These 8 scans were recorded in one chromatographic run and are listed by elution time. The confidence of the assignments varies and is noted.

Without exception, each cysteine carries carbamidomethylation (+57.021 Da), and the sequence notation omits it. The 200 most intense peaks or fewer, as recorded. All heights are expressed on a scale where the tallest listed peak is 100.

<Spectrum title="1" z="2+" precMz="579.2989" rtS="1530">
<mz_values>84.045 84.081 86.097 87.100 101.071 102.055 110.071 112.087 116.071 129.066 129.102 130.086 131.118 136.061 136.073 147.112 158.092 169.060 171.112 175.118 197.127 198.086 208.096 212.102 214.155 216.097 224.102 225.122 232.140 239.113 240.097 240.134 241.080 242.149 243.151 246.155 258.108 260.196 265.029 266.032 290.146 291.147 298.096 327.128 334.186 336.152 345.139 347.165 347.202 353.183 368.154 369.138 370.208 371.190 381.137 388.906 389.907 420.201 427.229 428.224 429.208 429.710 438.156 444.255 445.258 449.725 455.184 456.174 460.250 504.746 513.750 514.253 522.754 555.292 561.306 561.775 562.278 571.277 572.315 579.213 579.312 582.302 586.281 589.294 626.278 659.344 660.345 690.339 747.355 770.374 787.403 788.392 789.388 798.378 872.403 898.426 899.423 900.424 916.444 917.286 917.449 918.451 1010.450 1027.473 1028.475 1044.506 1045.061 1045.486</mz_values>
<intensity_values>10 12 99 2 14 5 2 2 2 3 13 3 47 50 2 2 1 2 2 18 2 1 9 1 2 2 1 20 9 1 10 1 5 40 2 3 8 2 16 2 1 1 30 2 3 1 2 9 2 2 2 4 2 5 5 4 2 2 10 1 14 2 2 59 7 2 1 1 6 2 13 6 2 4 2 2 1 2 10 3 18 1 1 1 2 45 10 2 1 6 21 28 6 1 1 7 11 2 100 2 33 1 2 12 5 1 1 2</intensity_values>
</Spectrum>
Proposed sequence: LQQ[Deamidated]QSQPTAR (confidence 75%); else LQQQ[Deamidated]SQPTAR (confidence 25%)
The fragments leave the site open.
Ions assigned, assuming the first: {"175.118": "y1", "246.155": "y2", "347.202": "y3", "444.255": "y4", "572.315": "y5", "659.344": "y6", "787.403": "y7", "916.444": "y8", "1044.506": "y9", "522.754": "y9^2+", "242.149": "b2", "371.190": "b3", "586.281": "b5", "158.092": "y1-NH3", "427.229": "y4-NH3", "555.292": "y5-NH3", "770.374": "y7-NH3", "898.426": "y8-H2O", "899.423": "y8-NH3", "449.725": "y8-H2O^2+", "1027.473": "y9-NH3", "513.750": "y9-H2O^2+", "225.122": "b2-NH3", "353.183": "b3-H2O", "214.155": "a2", "198.086": "int(QS-H2O)", "216.097": "int(QS)", "258.108": "int(QQ[Deamidated])", "327.128": "int(Q[Deamidated]QS-H2O)", "345.139": "int(Q[Deamidated]QS)", "84.045": "immonium Q-NH3", "86.097": "immonium L/I", "101.071": "immonium Q", "112.087": "immonium R-NH3", "87.100": "immonium L/I iso1", "243.151": "b2 iso1", "445.258": "y4 iso1", "514.253": "y9-H2O^2+ iso1", "660.345": "y6 iso1", "900.424": "y8-NH3 iso1", "917.449": "y8 iso1", "918.451": "y8 iso2", "1028.475": "y9-NH3 iso1"}

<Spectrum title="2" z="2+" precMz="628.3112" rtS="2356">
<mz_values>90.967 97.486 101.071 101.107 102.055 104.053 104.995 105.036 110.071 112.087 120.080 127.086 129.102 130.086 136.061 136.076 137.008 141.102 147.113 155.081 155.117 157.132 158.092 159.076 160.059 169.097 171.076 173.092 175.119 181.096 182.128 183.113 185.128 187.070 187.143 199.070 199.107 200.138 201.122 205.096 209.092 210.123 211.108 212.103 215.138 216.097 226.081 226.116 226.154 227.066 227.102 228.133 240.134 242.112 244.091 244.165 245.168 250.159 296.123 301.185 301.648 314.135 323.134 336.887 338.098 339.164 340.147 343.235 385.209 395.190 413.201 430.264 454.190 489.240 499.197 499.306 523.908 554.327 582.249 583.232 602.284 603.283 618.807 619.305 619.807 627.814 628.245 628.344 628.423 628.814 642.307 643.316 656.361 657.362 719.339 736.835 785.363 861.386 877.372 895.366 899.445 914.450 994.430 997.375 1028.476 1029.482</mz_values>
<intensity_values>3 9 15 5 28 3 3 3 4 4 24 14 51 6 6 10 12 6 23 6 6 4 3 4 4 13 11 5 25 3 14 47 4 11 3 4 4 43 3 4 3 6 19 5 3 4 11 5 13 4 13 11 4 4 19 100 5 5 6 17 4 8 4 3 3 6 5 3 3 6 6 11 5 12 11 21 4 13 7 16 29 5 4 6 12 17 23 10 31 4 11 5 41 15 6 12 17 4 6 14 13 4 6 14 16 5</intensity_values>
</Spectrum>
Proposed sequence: QVENEPQ[Deamidated]SVPK (confidence 98%)
Chemical formula: C53H86N14O21
Ions assigned: {"147.113": "y1", "244.165": "y2", "343.235": "y3", "430.264": "y4", "656.361": "y6", "899.445": "y8", "1028.476": "y9", "228.133": "b2", "129.102": "y1-H2O", "130.086": "y1-NH3", "226.154": "y2-H2O", "210.123": "b2-H2O", "211.108": "b2-NH3", "339.164": "b3-H2O", "340.147": "b3-NH3", "454.190": "b4-NH3", "582.249": "b5-H2O", "583.232": "b5-NH3", "895.366": "b8-H2O", "994.430": "b9-H2O", "101.071": "a1", "200.138": "a2", "619.305": "precursor-H2O^2+", "619.807": "precursor-NH3^2+", "296.123": "int(PQ[Deamidated]S-H2O)", "314.135": "int(PQ[Deamidated]S)", "413.201": "int(PQ[Deamidated]SV)", "101.107": "immonium K", "102.055": "immonium E", "245.168": "y2 iso1", "657.362": "y6 iso1", "1029.482": "y9 iso1"}

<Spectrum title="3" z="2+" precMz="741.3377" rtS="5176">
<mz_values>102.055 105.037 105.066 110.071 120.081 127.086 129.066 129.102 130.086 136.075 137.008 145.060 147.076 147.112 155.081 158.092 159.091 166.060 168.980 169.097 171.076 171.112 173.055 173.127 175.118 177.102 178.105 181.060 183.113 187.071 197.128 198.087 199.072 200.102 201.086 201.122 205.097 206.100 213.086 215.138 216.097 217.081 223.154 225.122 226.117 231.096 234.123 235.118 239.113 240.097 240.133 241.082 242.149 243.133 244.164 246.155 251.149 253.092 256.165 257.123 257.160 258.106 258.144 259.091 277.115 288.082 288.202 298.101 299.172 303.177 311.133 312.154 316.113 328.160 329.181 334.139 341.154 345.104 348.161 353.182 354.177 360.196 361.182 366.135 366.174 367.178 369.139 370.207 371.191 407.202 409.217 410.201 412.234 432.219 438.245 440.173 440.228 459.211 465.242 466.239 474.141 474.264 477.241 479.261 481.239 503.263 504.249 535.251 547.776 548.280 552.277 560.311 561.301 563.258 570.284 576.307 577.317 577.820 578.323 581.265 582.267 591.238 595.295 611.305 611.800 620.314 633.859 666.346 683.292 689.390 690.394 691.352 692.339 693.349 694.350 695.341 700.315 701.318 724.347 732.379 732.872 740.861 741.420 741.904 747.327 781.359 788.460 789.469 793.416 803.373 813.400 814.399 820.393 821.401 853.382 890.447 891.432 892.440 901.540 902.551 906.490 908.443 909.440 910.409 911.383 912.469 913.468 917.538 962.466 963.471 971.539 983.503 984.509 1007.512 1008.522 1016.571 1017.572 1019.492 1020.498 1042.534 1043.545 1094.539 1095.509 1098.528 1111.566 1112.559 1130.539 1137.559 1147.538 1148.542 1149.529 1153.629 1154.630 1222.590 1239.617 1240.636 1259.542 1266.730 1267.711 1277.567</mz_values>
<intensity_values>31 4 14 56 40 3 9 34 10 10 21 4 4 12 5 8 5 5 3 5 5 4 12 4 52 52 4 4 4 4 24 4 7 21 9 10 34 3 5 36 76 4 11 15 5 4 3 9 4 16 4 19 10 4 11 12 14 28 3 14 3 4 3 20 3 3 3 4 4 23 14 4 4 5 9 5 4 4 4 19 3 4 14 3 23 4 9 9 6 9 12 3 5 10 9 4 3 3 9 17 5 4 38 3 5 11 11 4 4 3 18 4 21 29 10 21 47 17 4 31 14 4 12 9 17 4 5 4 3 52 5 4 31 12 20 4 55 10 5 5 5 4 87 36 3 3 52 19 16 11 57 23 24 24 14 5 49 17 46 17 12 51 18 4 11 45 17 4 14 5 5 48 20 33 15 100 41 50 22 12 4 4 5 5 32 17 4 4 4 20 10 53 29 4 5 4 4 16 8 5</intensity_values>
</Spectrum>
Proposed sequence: GFEEGAAQMSLGQ[Deamidated]R (confidence 90%)
Chemical formula: C61H96N18O23S
Ions assigned: {"175.118": "y1", "361.182": "y3", "474.264": "y4", "561.301": "y5", "692.339": "y6", "820.393": "y7", "891.432": "y8", "962.466": "y9", "1019.492": "y10", "1148.542": "y11", "1277.567": "y12", "205.097": "b2", "334.139": "b3", "591.238": "b6", "158.092": "y1-NH3", "803.373": "y7-NH3", "177.102": "a2", "102.055": "immonium E", "120.081": "immonium F", "178.105": "a2 iso1", "206.100": "b2 iso1", "693.349": "y6 iso1", "821.401": "y7 iso1", "892.440": "y8 iso1", "963.471": "y9 iso1", "1020.498": "y10 iso1"}

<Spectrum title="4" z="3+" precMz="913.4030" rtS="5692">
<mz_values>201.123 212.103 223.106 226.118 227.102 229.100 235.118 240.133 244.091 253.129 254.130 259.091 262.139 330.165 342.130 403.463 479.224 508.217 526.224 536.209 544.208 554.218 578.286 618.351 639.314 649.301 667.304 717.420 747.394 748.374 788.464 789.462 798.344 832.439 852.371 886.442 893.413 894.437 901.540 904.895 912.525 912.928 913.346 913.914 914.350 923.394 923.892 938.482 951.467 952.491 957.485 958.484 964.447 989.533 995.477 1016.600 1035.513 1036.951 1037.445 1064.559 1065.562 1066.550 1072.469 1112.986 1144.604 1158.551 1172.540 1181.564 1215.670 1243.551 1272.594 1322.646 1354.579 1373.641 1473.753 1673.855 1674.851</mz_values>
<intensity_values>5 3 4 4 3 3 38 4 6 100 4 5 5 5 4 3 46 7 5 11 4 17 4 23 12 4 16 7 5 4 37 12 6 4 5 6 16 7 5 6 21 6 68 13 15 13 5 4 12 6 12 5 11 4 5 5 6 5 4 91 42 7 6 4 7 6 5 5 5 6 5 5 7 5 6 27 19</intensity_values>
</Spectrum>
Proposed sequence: EETGHLMQAEDTSHHAAPMSVPEPH (confidence 90%)
Chemical formula: C114H172N34O41S2
Ions assigned: {"253.129": "y2", "479.224": "y4", "578.286": "y5", "893.413": "y8", "964.447": "y9", "1035.513": "y10", "1172.540": "y11", "259.091": "b2", "554.218": "b5", "667.304": "b6", "798.344": "b7", "852.371": "b15^2+", "923.394": "b17^2+", "1243.551": "b23^2+", "235.118": "y2-H2O", "342.130": "b3-H2O", "536.209": "b5-H2O", "649.301": "b6-H2O", "526.224": "a5", "240.133": "int(AAP)", "254.130": "y2 iso1", "923.892": "b17^2+ iso1"}

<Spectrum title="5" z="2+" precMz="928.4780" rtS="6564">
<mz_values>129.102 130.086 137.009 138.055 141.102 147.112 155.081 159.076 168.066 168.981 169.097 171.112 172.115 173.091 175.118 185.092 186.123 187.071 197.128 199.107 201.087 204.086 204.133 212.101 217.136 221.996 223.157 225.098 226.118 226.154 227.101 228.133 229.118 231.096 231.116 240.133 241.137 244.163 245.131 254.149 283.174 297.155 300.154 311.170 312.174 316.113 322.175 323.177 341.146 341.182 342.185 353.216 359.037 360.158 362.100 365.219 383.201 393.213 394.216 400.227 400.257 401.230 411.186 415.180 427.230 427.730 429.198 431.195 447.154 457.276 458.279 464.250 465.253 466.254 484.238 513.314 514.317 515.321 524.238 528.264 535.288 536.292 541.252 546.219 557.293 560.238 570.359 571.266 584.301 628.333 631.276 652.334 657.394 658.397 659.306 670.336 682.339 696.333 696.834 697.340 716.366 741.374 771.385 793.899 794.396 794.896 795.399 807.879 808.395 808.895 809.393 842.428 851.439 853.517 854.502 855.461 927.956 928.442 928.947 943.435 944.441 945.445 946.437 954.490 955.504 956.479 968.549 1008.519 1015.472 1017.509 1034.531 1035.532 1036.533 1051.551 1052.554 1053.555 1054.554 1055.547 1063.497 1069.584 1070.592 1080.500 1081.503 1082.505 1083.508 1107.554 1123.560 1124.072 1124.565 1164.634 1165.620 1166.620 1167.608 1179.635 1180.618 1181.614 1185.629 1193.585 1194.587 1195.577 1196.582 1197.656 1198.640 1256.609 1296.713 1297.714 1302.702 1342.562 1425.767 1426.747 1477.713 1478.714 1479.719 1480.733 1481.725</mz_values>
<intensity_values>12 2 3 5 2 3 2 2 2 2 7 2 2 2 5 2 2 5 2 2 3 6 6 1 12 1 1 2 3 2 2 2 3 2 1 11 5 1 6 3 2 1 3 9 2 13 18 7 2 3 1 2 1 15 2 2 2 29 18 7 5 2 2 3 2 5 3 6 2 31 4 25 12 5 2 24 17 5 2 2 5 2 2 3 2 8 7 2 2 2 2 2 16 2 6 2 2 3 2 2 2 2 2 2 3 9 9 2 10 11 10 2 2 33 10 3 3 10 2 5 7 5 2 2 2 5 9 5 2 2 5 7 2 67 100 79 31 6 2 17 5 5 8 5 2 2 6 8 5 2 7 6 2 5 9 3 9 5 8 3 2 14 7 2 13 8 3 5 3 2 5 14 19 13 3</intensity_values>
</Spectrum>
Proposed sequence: MLDAQ[Deamidated]VQTDPVSIGPVGK (confidence 99%)
Chemical formula: C80H134N20O28S
Ions assigned: {"147.112": "y1", "204.133": "y2", "400.257": "y4", "457.276": "y5", "570.359": "y6", "657.394": "y7", "853.517": "y9", "968.549": "y10", "1069.584": "y11", "1197.656": "y12", "1296.713": "y13", "1425.767": "y14", "245.131": "b2", "360.158": "b3", "431.195": "b4", "560.238": "b5", "659.306": "b6", "129.102": "y1-H2O", "130.086": "y1-NH3", "186.123": "y2-H2O", "1052.554": "y11-NH3", "1179.635": "y12-H2O", "1180.618": "y12-NH3", "217.136": "a2", "254.149": "int(GPV)", "300.154": "int(LDA)", "311.170": "int(GPVG)", "316.113": "int(DAQ[Deamidated])", "415.180": "int(DAQ[Deamidated]V)", "429.198": "int(LDAQ[Deamidated])", "312.174": "int(GPVG) iso1", "458.279": "y5 iso1", "658.397": "y7 iso1", "1053.555": "y11-NH3 iso1", "1054.554": "y11-NH3 iso2", "1070.592": "y11 iso1", "1181.614": "y12-NH3 iso1", "1297.714": "y13 iso1"}

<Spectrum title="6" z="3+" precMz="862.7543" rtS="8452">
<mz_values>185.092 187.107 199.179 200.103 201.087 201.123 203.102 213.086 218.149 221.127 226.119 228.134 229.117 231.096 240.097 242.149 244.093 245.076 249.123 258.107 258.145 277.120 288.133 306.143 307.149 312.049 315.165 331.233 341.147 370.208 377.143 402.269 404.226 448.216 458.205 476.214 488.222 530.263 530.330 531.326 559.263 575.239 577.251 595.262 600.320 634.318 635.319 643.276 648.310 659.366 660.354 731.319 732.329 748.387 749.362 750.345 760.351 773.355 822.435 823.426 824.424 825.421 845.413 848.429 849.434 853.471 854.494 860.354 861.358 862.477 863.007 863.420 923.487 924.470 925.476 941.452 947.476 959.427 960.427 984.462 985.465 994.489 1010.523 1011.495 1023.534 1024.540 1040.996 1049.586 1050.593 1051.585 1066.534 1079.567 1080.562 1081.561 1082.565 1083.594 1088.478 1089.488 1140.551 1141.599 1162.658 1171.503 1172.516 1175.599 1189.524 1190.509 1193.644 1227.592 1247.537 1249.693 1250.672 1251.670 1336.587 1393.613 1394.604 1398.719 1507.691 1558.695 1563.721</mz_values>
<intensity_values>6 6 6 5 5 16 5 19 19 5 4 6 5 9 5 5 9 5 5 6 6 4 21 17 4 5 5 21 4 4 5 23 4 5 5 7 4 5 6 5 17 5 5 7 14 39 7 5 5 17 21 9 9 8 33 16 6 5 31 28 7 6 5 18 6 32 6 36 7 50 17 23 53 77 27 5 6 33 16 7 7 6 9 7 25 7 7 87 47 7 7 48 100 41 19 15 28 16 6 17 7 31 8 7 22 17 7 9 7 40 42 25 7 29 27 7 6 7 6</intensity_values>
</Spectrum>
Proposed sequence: KTEEAGDEVETFGLGVTYEQ[Deamidated]ALAK (confidence 40%); else anything else (confidence 60%)
Ions assigned: {"218.149": "y2", "331.233": "y3", "402.269": "y4", "660.354": "y6", "823.426": "y7", "924.470": "y8", "1023.534": "y9", "1080.562": "y10", "1193.644": "y11", "1250.672": "y12", "559.263": "b5", "731.319": "b7", "860.354": "b8", "959.427": "b9", "1088.478": "b10", "1189.524": "b11", "595.262": "b11^2+", "1336.587": "b12", "1393.613": "b13", "1563.721": "b15", "201.123": "y2-NH3", "1040.996": "y20-H2O^2+", "1171.503": "b11-H2O", "773.355": "b15-H2O^2+", "201.087": "int(EA)", "203.102": "int(TE-CO)", "213.086": "int(TE-H2O)", "221.127": "int(TF-CO)", "228.134": "int(GLG)", "229.117": "int(EV)", "231.096": "int(TE)", "240.097": "int(EAG-H2O)", "244.093": "int(AGD)", "245.076": "int(DE)", "249.123": "int(TF)", "258.107": "int(EAG)", "258.145": "int(GVT)", "288.133": "int(TFG-H2O)", "306.143": "int(TFG)", "307.149": "int(TFG) iso1", "824.424": "y7 iso1", "825.421": "y7 iso2", "861.358": "b8 iso1", "925.476": "y8 iso1", "960.427": "b9 iso1", "1024.540": "y9 iso1", "1081.561": "y10 iso1", "1082.565": "y10 iso2", "1089.488": "b10 iso1", "1172.516": "b11-H2O iso1", "1251.670": "y12 iso1"}

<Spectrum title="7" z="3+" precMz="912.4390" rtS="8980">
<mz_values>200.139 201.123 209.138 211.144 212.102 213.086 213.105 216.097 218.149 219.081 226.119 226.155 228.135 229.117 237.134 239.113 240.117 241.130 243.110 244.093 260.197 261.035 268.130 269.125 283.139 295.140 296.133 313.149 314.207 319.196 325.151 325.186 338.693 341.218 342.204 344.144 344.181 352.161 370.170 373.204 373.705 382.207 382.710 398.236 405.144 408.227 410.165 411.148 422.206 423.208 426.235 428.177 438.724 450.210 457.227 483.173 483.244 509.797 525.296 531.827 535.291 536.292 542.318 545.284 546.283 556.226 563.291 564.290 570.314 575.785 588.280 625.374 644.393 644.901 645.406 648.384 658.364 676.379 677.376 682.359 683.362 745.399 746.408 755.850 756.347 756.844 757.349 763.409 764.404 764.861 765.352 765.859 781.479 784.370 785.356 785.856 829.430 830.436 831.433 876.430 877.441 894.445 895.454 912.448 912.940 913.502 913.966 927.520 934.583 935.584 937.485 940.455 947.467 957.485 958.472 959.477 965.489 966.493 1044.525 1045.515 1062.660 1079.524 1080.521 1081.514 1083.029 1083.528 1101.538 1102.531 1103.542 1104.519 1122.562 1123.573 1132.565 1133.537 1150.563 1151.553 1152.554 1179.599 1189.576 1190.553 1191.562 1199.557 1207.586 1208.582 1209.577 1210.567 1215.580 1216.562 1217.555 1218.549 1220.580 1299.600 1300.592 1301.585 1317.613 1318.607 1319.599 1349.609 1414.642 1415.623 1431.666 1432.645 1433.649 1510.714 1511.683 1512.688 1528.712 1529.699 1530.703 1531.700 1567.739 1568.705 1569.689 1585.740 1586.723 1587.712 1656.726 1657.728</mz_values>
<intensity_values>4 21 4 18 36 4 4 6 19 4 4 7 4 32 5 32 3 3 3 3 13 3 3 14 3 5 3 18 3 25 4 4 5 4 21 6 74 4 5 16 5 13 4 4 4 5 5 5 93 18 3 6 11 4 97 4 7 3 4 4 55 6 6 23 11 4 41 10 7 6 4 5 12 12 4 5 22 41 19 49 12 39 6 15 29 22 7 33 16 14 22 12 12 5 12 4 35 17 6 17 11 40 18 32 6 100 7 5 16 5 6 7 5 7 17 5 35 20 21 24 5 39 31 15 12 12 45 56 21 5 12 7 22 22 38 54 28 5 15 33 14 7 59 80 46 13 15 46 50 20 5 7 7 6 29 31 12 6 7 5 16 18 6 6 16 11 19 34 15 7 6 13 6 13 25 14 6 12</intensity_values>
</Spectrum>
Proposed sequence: TGQT[Phospho]TNIEDTAKSFIASETSRIER (confidence 25%); else anything else (confidence 75%)
Ions assigned: {"1317.613": "y23^2+", "1216.562": "b22^2+", "269.125": "b3-H2O", "370.170": "b4-H3PO4", "1207.586": "b22-H2O^2+"}

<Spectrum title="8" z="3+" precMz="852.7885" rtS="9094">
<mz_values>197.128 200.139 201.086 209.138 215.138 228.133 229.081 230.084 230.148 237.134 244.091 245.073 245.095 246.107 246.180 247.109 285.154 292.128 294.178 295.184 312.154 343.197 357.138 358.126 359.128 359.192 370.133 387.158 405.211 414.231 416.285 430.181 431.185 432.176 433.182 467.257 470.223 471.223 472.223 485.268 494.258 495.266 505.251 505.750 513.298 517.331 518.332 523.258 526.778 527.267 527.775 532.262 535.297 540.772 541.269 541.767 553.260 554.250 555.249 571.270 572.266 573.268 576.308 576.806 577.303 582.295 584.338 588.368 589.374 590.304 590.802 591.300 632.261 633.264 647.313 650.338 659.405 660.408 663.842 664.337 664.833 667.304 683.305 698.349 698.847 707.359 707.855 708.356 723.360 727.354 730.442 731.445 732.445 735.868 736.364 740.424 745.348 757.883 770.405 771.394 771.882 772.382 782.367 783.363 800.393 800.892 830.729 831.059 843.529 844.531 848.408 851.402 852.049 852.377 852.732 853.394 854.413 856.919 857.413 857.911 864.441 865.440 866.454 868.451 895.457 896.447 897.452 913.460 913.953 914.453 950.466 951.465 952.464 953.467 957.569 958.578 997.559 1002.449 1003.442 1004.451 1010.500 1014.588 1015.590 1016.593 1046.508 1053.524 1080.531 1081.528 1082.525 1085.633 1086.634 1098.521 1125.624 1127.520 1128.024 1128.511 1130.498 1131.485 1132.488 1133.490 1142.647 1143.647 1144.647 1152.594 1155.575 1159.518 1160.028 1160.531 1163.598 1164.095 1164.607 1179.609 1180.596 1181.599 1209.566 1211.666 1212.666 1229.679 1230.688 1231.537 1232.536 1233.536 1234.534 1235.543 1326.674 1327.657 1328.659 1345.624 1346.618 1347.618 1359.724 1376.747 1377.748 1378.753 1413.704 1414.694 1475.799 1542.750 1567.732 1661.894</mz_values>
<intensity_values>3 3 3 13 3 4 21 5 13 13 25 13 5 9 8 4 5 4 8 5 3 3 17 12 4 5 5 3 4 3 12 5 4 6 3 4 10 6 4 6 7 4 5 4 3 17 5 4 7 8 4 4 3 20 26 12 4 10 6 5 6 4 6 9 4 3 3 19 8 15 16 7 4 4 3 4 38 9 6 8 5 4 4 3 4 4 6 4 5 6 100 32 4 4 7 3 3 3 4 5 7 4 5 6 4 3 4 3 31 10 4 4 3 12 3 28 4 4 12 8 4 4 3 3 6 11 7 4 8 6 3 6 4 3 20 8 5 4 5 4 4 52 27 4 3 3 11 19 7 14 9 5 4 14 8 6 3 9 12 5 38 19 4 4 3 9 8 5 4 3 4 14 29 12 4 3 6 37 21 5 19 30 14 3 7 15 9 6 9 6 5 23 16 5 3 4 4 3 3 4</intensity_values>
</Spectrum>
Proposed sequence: TKEQ[Deamidated]ASHLGGAVFSGAGNIAAATGLVK (confidence 90%)
Chemical formula: C111H182N32O37
Ions assigned: {"246.180": "y2", "416.285": "y4", "517.331": "y5", "588.368": "y6", "659.405": "y7", "730.442": "y8", "843.529": "y9", "957.569": "y10", "1014.588": "y11", "1085.633": "y12", "1142.647": "y13", "1229.679": "y14", "1376.747": "y15", "1475.799": "y16", "230.148": "b2", "359.192": "b3", "783.363": "b7", "896.447": "b8", "1010.500": "b10", "1081.528": "b11", "541.269": "b11^2+", "1180.596": "b12", "590.802": "b12^2+", "1327.657": "b13", "664.337": "b13^2+", "1414.694": "b14", "707.855": "b14^2+", "736.364": "b15^2+", "1542.750": "b16", "771.882": "b16^2+", "800.393": "b17^2+", "857.413": "b18^2+", "913.953": "b19^2+", "997.559": "y11-NH3", "1125.624": "y13-NH3", "1211.666": "y14-H2O", "1212.666": "y14-NH3", "1359.724": "y15-NH3", "1155.575": "y25-NH3^2+", "470.223": "b4-H2O", "532.262": "b11-H2O^2+", "582.295": "b12-NH3^2+", "698.847": "b14-H2O^2+", "727.354": "b15-H2O^2+", "848.408": "b18-H2O^2+", "868.451": "a8", "1053.524": "a11", "1152.594": "a12", "200.139": "int(NI-CO)", "201.086": "int(Q[Deamidated]A)", "228.133": "int(NI)", "285.154": "int(GNI)", "292.128": "int(FSG)", "343.197": "int(ATGL)", "405.211": "int(AVFS)", "471.223": "b4-H2O iso1", "472.223": "b4-H2O iso2", "518.332": "y5 iso1", "541.767": "b11^2+ iso1", "589.374": "y6 iso1", "591.300": "b12^2+ iso1", "660.408": "y7 iso1", "664.833": "b13^2+ iso1", "708.356": "b14^2+ iso1", "731.445": "y8 iso1", "732.445": "y8 iso2", "772.382": "b16^2+ iso1", "800.892": "b17^2+ iso1", "844.531": "y9 iso1", "857.911": "b18^2+ iso1", "897.452": "b8 iso1", "914.453": "b19^2+ iso1", "958.578": "y10 iso1", "1015.590": "y11 iso1", "1016.593": "y11 iso2", "1082.525": "b11 iso1", "1086.634": "y12 iso1", "1143.647": "y13 iso1", "1144.647": "y13 iso2", "1181.599": "b12 iso1", "1230.688": "y14 iso1", "1328.659": "b13 iso1", "1377.748": "y15 iso1", "1378.753": "y15 iso2"}

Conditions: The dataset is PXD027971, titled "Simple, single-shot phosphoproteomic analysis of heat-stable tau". The study covers Macaca mulatta and Rattus norvegicus. The study develops an antibody-free, single-shot LC-MS/MS method to profile phosphorylation across the whole heat-stable tau protein, first in young versus aged rat frontal cortex and then in rhesus macaque prefrontal cortex. Macaques of different ages, young (<18 years) and aged (>18 years), including an aged animal with known low tau phosphorylation, were analysed. Each sample was run as total lysate and after TiO2 phosphopeptide enrichment, using either DTT or TCEP reduction. Sample details: material: dorsolateral prefrontal cortex; time: 15.5 years of age; age group: young; extract: heat-stable fraction, total lysate (unenriched). Peptides were produced with trypsin as the protease. Spectrometer: Q Exactive.